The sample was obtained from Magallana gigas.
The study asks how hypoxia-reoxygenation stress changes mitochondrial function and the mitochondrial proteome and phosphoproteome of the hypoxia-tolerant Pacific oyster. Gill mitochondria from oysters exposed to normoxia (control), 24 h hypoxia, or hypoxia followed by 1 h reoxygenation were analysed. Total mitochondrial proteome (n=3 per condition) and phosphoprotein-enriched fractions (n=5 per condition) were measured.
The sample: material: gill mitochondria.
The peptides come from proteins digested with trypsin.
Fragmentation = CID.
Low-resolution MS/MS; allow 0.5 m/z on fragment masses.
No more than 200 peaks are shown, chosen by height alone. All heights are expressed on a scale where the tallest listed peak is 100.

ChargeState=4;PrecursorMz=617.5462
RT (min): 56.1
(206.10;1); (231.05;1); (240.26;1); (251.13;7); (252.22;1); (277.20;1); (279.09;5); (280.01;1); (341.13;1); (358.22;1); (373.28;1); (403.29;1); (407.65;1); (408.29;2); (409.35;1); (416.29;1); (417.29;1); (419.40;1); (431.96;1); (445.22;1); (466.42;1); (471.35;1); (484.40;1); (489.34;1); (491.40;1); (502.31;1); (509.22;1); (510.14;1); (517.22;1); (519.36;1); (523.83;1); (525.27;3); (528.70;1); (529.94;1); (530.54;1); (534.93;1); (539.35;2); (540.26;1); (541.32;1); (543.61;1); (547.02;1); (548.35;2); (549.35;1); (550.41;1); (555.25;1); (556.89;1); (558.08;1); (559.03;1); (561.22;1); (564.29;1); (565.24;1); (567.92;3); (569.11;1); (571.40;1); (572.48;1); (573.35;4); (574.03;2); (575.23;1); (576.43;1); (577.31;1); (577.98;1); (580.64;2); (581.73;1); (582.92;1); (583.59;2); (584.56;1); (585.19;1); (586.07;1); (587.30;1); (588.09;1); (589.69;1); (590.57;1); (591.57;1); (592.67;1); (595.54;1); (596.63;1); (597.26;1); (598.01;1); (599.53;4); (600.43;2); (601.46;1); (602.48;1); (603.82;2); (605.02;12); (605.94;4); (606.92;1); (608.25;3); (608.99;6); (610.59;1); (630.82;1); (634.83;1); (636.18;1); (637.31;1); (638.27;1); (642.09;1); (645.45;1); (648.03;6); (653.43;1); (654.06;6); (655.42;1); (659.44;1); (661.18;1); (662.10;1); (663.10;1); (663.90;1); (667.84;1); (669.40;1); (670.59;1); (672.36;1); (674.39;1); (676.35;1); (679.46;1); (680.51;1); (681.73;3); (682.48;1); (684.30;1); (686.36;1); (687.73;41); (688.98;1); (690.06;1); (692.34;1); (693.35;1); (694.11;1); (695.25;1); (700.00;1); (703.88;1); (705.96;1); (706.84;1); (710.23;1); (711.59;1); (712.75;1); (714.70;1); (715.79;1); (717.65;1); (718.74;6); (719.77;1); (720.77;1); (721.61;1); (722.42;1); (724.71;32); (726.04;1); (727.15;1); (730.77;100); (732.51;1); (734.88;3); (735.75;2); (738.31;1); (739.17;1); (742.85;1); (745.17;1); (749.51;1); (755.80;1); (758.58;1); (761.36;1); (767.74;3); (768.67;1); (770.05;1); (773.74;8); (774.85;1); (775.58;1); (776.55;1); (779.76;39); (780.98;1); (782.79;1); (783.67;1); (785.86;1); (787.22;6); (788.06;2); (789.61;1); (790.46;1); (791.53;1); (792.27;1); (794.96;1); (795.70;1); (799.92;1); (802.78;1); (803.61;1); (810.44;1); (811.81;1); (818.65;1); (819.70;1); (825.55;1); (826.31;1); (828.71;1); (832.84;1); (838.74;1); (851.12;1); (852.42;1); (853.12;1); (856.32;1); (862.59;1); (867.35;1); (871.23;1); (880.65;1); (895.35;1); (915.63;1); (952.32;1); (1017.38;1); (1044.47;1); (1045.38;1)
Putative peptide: MFETEEKPNTDSPVWEKPFR
Probability correct: 0.95
Mods: none
Precursor error: +1.3 ppm
Intensity explained: 59%
Bond coverage: 6 of 19
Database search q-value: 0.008
Measured neutral mass: 2466.156 Da
Order not shown by the fragments: T4-E6, P8-D11, S12-R20
Assignments: y9++ at 573.35, y13++ at 787.22, y14+++ at 567.92, y17+++ at 687.73, y18+++ at 730.77, y19+++ at 779.76, b2 at 279.09, b3 at 408.29, a2 at 251.13, y18-H2O+++ or y18-NH3+++ at 724.71, y19-H2O+++ or y19-NH3+++ at 773.74, b3 isotope at 409.35